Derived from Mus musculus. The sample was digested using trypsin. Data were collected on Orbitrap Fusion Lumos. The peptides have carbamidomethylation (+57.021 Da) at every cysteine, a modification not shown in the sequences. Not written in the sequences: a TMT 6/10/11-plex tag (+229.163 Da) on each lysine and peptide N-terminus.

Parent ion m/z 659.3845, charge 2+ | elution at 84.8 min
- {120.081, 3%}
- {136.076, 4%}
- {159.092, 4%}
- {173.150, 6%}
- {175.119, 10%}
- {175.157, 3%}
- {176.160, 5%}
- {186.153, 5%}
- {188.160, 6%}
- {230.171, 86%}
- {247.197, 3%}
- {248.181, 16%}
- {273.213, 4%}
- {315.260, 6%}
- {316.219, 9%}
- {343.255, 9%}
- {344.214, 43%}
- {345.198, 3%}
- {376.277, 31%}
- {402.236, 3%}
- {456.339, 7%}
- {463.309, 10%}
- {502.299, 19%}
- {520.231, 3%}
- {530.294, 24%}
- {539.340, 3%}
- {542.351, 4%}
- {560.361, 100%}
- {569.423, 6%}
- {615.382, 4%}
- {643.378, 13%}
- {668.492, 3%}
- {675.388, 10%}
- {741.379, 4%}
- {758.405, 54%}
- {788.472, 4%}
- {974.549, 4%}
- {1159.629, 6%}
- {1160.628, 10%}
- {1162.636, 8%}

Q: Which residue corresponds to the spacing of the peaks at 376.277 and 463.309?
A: For a gap of 87.032, the match is serine (S), with residue mass 87.032.

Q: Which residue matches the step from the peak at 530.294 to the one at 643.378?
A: Taking the difference yields 113.084, in agreement with leucine or isoleucine (L/I), residue mass 113.084.

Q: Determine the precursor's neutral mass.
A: Neutral mass = 2 × (m/z − 1.00728) = 1316.754 Da.

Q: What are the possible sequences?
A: {"NWLDPSK": "99%"}

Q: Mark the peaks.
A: 376.277 y1, 463.309 y2, 560.361 y3, 675.388 y4, 788.472 y5, 974.549 y6, 344.214 b1, 530.294 b2, 643.378 b3, 758.405 b4, 542.351 y3-H2O, 741.379 b4-NH3, 316.219 a1, 502.299 a2, 615.382 a3, 159.092 W immonium, 230.171 intact tag

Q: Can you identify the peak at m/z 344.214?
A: Peak m/z 344.214 -> b1: the first residue (N), charge 1+.